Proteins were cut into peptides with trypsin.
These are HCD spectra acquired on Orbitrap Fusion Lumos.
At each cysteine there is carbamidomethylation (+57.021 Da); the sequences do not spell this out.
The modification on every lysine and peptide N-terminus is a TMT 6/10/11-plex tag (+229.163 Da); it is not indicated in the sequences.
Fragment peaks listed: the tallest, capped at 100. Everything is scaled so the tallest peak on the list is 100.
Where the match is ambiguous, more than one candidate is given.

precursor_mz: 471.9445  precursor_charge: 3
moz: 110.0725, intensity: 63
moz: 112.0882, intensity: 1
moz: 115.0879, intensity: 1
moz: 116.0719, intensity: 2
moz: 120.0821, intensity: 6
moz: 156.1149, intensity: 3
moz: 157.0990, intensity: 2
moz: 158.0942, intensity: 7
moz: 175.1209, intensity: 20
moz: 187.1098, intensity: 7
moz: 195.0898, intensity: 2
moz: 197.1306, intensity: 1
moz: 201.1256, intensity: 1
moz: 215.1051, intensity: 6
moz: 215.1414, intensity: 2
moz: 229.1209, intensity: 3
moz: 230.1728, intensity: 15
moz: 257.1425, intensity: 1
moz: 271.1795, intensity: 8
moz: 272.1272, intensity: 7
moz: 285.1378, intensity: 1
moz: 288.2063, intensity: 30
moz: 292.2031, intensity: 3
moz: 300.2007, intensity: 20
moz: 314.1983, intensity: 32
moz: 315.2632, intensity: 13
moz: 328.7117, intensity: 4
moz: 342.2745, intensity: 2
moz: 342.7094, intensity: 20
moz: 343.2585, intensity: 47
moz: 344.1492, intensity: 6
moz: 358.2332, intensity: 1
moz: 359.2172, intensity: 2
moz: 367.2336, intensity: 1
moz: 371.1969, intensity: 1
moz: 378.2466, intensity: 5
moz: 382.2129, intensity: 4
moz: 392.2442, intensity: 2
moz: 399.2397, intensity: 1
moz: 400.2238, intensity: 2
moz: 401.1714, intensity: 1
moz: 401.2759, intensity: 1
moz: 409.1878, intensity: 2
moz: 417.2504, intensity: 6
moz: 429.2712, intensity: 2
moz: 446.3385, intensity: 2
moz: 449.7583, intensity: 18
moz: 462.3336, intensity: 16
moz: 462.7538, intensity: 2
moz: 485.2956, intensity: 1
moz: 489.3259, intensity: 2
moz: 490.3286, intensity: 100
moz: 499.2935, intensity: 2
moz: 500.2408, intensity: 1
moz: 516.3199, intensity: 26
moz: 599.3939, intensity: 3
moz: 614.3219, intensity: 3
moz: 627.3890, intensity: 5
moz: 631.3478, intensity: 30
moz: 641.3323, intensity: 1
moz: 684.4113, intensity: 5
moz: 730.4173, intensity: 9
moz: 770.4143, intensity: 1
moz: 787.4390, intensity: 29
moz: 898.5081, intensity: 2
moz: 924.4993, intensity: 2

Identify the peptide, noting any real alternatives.
LFHGVDVELR, probability 99%

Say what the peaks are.
Imm-H 110.0725 | Imm-R-NH3 112.0882 | Imm-F 120.0821 | internal-GV 157.0990 | y1-NH3 158.0942 | y1 175.1209 | internal-VD-CO 187.1098 | internal-HG 195.0898 | internal-VE-CO 201.1256 | internal-VD 215.1051 | internal-VE 229.1209 | whole tag 230.1728 | internal-FH-CO 257.1425 | y2-NH3 271.1795 | internal-GVD 272.1272 | internal-FH 285.1378 | y2 288.2063 | b3^2 314.1983 | a1 315.2632 | b4^2 342.7094 | b1 343.2585 | internal-DVE 344.1492 | internal-GVDV 371.1969 | b5^2 392.2442 | y3-H2O 399.2397 | y3-NH3 400.2238 | internal-HGVD 409.1878 | y3 417.2504 | b6^2 449.7583 | a2 462.3336 | y8^2 462.7538 | b2 490.3286 | b7^2 499.2935 | y4 516.3199 | a3 599.3939 | y5-NH3 614.3219 | b3 627.3890 | y5 631.3478 | b4 684.4113 | y6 730.4173 | y7-NH3 770.4143 | y7 787.4390 | b6 898.5081 | y8 924.4993

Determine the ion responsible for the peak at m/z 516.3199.
m/z 516.3199 is assigned as y4, that is, the last 4 residues (VELR), charge 1+.

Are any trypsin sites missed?
Count: 0.